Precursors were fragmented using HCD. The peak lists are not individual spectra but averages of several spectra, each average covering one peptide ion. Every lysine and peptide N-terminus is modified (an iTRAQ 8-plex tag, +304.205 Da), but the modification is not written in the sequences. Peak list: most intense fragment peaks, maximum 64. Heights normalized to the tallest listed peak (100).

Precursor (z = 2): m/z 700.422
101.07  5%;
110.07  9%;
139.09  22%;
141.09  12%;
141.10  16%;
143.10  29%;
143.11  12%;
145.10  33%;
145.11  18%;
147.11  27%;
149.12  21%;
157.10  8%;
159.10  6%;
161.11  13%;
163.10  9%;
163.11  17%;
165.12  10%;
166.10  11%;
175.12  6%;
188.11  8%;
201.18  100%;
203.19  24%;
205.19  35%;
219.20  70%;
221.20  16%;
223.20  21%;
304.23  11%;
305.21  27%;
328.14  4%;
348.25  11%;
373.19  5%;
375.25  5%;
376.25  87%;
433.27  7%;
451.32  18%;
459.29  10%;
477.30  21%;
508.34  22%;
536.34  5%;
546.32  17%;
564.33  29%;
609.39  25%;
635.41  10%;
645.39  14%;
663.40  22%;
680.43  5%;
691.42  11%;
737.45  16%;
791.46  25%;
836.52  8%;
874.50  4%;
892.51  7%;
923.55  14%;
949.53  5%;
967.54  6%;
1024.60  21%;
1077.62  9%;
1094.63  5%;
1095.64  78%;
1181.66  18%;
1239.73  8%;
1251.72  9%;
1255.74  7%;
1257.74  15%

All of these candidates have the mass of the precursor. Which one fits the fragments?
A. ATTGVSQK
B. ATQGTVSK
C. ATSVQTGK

Chosen: C (ATSVQTGK).

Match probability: 0.99
Labelled peaks: imm(Q) at 101.07, cleaved tag at 305.21, a1 at 348.25, b1 at 376.25, y1 at 451.32, b2-H2O at 459.29, b2 at 477.30, y2 at 508.34, a3 at 536.34, b3-H2O at 546.32, b3 at 564.33, y3 at 609.39, a4 at 635.41, b4-H2O at 645.39, b4 at 663.40, precursor-H2O^2 at 691.42, y4 at 737.45, b5 at 791.46, y5 at 836.52, b6-H2O at 874.50, b6 at 892.51, y6 at 923.55, b7 at 949.53, y7 at 1024.60